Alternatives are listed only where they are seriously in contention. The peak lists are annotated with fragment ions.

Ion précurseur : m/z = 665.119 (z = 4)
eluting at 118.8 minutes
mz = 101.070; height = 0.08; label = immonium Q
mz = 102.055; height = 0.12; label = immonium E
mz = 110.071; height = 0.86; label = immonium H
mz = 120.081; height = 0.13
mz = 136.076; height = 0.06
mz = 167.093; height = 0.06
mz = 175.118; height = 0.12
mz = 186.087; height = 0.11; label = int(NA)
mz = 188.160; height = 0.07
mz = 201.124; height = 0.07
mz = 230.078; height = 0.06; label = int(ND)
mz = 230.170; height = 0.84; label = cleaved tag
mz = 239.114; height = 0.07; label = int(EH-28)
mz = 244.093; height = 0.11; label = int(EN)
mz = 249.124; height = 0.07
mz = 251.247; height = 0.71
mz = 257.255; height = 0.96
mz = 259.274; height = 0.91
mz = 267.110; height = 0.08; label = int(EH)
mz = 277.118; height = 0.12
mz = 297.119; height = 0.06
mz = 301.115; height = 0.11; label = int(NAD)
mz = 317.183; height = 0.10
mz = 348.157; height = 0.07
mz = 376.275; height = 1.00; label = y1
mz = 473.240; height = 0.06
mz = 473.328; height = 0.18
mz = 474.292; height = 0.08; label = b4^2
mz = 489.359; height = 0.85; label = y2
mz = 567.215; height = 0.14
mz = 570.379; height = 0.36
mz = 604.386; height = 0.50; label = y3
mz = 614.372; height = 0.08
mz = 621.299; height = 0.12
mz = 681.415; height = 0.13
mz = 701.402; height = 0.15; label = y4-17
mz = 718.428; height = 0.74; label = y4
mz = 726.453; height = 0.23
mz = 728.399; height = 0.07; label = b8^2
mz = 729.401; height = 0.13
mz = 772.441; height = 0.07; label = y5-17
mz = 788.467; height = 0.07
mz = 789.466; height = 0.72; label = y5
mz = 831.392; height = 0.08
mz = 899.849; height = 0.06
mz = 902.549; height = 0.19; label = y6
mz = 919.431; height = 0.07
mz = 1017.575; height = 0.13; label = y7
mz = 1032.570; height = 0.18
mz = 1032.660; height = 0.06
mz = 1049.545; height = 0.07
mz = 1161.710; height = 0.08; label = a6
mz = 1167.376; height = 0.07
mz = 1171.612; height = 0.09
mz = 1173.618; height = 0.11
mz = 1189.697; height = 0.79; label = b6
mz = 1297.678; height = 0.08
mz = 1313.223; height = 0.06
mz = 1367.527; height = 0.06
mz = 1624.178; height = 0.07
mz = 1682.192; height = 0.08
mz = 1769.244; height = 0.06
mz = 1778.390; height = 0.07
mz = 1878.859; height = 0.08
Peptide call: [+229.1629]-MK[+229.1629]QTLEHENADLANDLK[+229.1629]
Posterior probability: 99%
Mods: a TMT 6/10/11-plex tag on the N-terminus, a TMT 6/10/11-plex tag on K2 and a TMT 6/10/11-plex tag on K17; Chemical formula: C106[13C]12H196N27[15N]3O36S; Calculated monoisotopic mass: 2656.4463 Da; Share of listed intensity explained: 55%; Protein: Myosin heavy chain (MGAL_10B062845, A0A8B6EPW8); Location: 750-766; Protein's organism: Mytilus galloprovincialis; Neutral mass: 2656.447 Da; Order not fixed by the main ion series: M1-T4, L5-E6, H7-E8, N9-A10

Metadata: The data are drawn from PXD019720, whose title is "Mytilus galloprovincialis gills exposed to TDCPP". The sample was taken from Mytilus galloprovincialis. Sample details: run type: fraction series; material: gills; mixed conditions: control, solvent control (acetone) and TDCPP 10 µg/L at 7 and 28 days; extract: high pH reversed-phase peptide fraction; fraction: fraction 4. The digestion used trypsin. Instrument of acquisition: LTQ Orbitrap Elite.